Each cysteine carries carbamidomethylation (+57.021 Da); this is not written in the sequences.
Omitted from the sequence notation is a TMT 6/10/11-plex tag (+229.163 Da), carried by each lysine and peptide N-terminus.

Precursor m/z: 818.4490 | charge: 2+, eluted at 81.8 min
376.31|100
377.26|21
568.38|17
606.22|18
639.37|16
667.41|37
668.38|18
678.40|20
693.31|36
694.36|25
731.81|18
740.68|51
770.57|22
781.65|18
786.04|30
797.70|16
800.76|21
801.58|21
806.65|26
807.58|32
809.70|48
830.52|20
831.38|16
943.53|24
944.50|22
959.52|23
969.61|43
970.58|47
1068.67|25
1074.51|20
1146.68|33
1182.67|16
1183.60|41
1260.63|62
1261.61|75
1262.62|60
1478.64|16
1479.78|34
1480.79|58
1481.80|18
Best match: SHNVYIMADK
Confidence: very strong, 99%
Theoretical neutral mass: 1634.8856 Da | Error: -1.3 ppm | Share of listed intensity explained: 42% | Bonds covered: 7 of 9 | Protein's organism: Aequorea victoria | Measured neutral mass: 1634.883 Da | Peptide ends: one end was not made by the enzyme
Explained peaks: 376.31 [y1+], 693.31 [y4+], 806.65 [y5+], 969.61 [y6+], 1068.67 [y7+], 1182.67 [y8+], 568.38 [b3+], 667.41 [b4+], 830.52 [b5+], 943.53 [b6+], 1074.51 [b7+], 1260.63 [b9+], 639.37 [a4+], 809.70 [prec-H2O++], 377.26 [y1+ isotope], 668.38 [b4+ isotope]

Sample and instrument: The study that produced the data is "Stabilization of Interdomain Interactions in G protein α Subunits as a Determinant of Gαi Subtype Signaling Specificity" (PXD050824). Sample origin: Homo sapiens. On-bead tryptic digestion of proximity-labeled proteins, TMT 11-plex labeling, high-pH reversed-phase fractionation into eight fractions; nanoLC C18 50 cm, Orbitrap Fusion with multinotch SPS-MS3 quantitation. Proteolysis was carried out with trypsin. Setup: Orbitrap Fusion, CID. Low-resolution MS/MS; allow 0.5 m/z on fragment masses.